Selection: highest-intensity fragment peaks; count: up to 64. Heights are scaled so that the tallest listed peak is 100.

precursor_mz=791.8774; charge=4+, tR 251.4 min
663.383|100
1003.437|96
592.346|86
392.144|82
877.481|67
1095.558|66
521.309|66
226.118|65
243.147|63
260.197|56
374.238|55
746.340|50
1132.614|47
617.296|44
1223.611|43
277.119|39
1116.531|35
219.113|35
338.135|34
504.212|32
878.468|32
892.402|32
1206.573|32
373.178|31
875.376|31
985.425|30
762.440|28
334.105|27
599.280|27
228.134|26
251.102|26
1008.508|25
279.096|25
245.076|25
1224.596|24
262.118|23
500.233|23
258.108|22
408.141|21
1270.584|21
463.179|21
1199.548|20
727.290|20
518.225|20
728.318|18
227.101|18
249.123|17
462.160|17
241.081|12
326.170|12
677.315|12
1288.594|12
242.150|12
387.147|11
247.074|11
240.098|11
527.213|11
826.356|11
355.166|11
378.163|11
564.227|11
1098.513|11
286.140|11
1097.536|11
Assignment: VGTDMLEEQITAFEDYVQSMDVAAFNKI (99%)
Modifications: none
Elemental formula: C139H214N32O48S2
Taxon: Homo sapiens
Observed mass: 3163.480 Da
Residues whose order the peaks leave open: V1-D4, T11-A12, F13-V17, K27-I28
Fragment ions:
260.20 y2
374.24 y3
521.31 y4
592.35 y5
663.38 y6
762.44 y7
877.48 y8
1008.51 y9
1095.56 y10
1223.61 y11
373.18 b4
504.21 b5
617.30 b6
746.34 b7
875.38 b8
1003.44 b9
1116.53 b10
1288.59 b12
1206.57 y11-NH3
355.17 b4-H2O
599.28 b6-H2O
728.32 b7-H2O
985.43 b9-H2O
1098.51 b10-H2O
1199.55 b11-H2O
1270.58 b12-H2O
219.11 internal-AF
228.13 internal-VQ
240.10 internal-EQ-H2O
242.15 internal-QI
243.15 internal-NK
245.08 internal-ED
247.07 internal-DM
249.12 internal-FE-CO
251.10 internal-DY-CO
258.11 internal-EQ
262.12 internal-FN
277.12 internal-FE
279.10 internal-DY
286.14 internal-DVA
334.11 internal-SMD
378.16 internal-DYV
392.14 internal-FED
408.14 internal-EDY
463.18 internal-AFED
500.23 internal-LEEQ

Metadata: Origin (species): Homo sapiens. Fragmentation used: HCD.